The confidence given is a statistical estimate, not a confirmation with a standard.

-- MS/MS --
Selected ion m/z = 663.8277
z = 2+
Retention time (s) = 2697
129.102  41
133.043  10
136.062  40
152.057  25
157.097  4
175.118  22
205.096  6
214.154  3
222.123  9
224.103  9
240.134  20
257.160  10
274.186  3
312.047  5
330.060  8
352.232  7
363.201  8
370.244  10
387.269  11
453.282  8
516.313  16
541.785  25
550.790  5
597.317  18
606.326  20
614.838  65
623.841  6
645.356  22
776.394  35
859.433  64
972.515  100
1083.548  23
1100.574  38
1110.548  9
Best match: KQIT(ph)MEELVR, confident, 99%
Molecular formula: C53H96N15O20PS | Mass error: -0.4 ppm | Protein match: Plectin (PLEC, Q15149) | Location: 4027-4036
What each peak is: 175.118 -> y1; 240.134 -> b2-NH3; 257.160 -> b2; 274.186 -> y2; 352.232 -> b3-H2O; 370.244 -> b3; 387.269 -> y3; 453.282 -> b4-H3PO4; 516.313 -> y4; 550.790 -> y9-H3PO4^2; 614.838 -> prec-H3PO4^2; 645.356 -> y5; 776.394 -> y6; 859.433 -> y7-H3PO4; 972.515 -> y8-H3PO4; 1100.574 -> y9-H3PO4

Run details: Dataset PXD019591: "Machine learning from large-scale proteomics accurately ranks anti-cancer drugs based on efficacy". The sample material stems from Homo sapiens. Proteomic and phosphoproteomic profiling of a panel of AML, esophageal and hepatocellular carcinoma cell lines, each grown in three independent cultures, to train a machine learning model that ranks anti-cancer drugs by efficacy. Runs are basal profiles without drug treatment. Sample details: material: cancer cell line. Cleaved with trypsin. The measurements were made on Q Exactive Plus.